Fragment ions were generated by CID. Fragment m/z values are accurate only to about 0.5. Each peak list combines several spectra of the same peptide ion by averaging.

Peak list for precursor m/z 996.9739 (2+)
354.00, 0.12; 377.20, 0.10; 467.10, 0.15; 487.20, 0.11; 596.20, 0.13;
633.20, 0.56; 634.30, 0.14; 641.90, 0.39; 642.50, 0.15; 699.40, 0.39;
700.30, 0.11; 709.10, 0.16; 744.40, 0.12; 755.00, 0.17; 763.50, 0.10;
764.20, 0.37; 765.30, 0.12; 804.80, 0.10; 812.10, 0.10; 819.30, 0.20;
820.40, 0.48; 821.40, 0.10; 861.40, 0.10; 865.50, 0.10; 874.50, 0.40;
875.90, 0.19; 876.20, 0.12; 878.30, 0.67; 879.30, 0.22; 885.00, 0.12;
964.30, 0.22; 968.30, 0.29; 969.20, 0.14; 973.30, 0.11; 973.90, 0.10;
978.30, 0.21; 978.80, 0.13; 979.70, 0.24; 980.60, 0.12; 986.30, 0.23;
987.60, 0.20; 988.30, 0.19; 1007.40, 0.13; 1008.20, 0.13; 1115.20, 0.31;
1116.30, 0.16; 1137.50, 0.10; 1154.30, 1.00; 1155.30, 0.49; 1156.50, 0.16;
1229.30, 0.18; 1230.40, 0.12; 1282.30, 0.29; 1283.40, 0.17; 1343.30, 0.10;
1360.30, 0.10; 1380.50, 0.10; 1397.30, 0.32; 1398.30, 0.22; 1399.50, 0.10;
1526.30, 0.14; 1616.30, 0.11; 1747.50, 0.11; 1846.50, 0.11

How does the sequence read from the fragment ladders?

The precursor m/z of 996.9739 at charge 2+ translates to a neutral mass of 1991.933 Da.

Here is the y series, read from the C-terminus and starting from water plus a proton (19.018):
y? 377.20: +358.18 = a gap that this step does not resolve
y? 633.20: +256.00 = possibly K/Q + K/Q
y? 764.20: +131.00 = M
y? 878.30: +114.10 = N
y? 1007.40: +129.10 = E
y? 1154.30: +146.90 = F
y? 1282.30: +128.00 = K/Q
y? 1397.30: +115.00 = D
y? 1526.30: +129.00 = E
Last y ion to whole peptide (MH+): 466.64 = a gap that this step does not resolve

The b ions, taken from the N-terminus, build up from a proton (1.007):
b? 354.00: +352.99 = a gap that this step does not resolve
b? 467.10: +113.10 = L/I
b? 596.20: +129.10 = E
b? 986.30: +390.10 = a gap that this step does not resolve
b? 1115.20: +128.90 = E
b? 1229.30: +114.10 = N
b? 1360.30: +131.00 = M
b? 1747.50: +387.20 = a gap that this step does not resolve
b? 1846.50: +99.00 = V
The last b ion falls 128.43 short of MH+ minus water, which corresponds to K/Q

Joining the ladders at b 1747.50 and y 377.20: 130.75 = M

What the steps support is <gap 352.99>LED(K/Q)FENM<gap 256.00>MV(K/Q); they leave the rest open. I and L are not distinguished.

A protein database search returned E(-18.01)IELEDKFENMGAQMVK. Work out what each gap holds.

352.99: E(-18.01)IE, 353.159 by calculation
256.00: GAQ, 256.117 by calculation
The peptide's calculated mass is 1991.933 Da.

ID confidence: 99%
Ion assignments: 354.00 = b3, 377.20 = y3, 467.10 = b4, 487.20 = y4-H2O, 596.20 = b5, 633.20 = y6, 634.30 = y6 isotope, 641.90 = y11++, 699.40 = y12++, 764.20 = y7, 765.30 = y7 isotope, 820.40 = y14++, 874.50 = b15++, 878.30 = y8, 879.30 = y8 isotope, 885.00 = y15++, 968.30 = b8-H2O, 986.30 = b8, 987.60 = precursor-H2O++, 1007.40 = y9, 1115.20 = b9, 1116.30 = b9 isotope, 1154.30 = y10, 1155.30 = y10 isotope, 1229.30 = b10, 1230.40 = b10 isotope, 1282.30 = y11, 1283.40 = y11 isotope, 1343.30 = b11-NH3, 1360.30 = b11, 1380.50 = y12-NH3, 1397.30 = y12, 1398.30 = y12 isotope, 1526.30 = y13, 1747.50 = b15, 1846.50 = b16